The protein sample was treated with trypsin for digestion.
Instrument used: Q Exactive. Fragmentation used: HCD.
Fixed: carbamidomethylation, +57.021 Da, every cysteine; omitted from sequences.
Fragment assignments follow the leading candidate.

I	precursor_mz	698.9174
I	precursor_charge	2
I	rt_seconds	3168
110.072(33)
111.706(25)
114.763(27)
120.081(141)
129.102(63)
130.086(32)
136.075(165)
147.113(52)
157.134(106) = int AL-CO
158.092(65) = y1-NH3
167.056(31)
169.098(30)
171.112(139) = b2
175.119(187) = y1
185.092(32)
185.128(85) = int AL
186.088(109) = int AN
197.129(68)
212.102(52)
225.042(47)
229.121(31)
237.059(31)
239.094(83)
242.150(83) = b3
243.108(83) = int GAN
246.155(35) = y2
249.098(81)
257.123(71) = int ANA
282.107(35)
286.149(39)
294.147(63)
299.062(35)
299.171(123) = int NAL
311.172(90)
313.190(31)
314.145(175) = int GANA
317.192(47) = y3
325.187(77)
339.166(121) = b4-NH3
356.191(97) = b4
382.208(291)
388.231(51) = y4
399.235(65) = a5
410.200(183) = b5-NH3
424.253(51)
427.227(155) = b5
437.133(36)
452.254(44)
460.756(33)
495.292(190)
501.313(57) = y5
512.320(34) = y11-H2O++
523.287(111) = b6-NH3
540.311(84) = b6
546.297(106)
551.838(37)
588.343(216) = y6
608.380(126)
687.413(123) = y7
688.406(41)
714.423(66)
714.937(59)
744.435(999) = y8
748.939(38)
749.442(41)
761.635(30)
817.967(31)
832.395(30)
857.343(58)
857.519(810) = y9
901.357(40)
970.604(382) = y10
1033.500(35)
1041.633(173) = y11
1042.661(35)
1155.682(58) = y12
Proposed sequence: LGANALLGVSLAAAR (very high, 99%)
Molecular formula: C61H109N19O18 | Theoretical neutral mass: 1395.8198 Da | Intensity explained: 64% | Bond coverage: 13 of 14 | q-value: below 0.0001 | Observed mass: 1395.820 Da